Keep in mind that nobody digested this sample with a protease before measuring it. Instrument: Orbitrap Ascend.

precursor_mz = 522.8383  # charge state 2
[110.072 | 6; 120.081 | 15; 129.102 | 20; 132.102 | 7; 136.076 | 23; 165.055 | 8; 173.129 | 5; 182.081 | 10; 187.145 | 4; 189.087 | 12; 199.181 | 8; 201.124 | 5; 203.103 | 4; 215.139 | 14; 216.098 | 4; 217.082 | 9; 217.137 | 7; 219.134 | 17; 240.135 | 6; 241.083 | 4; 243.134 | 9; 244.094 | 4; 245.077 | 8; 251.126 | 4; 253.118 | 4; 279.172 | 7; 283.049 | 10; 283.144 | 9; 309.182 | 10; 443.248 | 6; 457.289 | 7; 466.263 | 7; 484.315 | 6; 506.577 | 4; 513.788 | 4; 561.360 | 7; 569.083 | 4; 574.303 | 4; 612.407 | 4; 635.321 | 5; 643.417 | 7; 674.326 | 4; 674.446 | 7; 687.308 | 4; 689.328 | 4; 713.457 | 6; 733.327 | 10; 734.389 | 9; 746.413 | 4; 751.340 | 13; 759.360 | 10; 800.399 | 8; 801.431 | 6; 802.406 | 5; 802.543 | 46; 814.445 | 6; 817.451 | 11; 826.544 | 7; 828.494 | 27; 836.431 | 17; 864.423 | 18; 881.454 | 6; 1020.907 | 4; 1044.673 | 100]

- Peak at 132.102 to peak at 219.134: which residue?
  They sit 87.032 apart, and that matches serine (S) (residue mass 87.032).

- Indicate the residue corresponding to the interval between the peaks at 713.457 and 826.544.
  Measured gap 113.087 versus residue mass 113.084: a match to leucine or isoleucine (L/I).

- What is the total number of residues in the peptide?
  The peptide has 9 residues.

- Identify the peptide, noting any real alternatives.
  #1 LEKLKTISL	0.99

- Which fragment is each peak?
  132.102 (y1) | 201.124 (y2-H2O) | 215.139 (a2) | 219.134 (y2) | 243.134 (b2) | 457.289 (b8²⁺) | 484.315 (b4) | 561.360 (y5) | 612.407 (b5) | 674.446 (y6) | 713.457 (b6) | 802.543 (y7) | 826.544 (b7) | 1044.673 (p)

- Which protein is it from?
  Plectin (PLEC, Q15149), residues 1222 to 1230.

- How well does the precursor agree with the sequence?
  We calculate m/z 522.8368, so the error is +2.9 ppm.

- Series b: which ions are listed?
  b2, b4, b5, b6, b7 and b8.